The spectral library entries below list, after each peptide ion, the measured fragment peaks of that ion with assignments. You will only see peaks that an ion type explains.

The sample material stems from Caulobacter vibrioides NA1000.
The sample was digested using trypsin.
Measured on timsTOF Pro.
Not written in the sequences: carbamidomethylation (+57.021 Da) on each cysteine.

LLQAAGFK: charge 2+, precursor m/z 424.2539
199.181  20 = a2
227.171  32 = b2
242.149  65 = int. LQ
294.178  191 = y2
328.162  40 = int. QAAG
347.169  43 = int. AAGF
351.202  266 = y3
422.237  357 = y4
493.275  505 = y5
621.333  999 = y6
734.418  572 = y7
Conf.: almost certain, 99%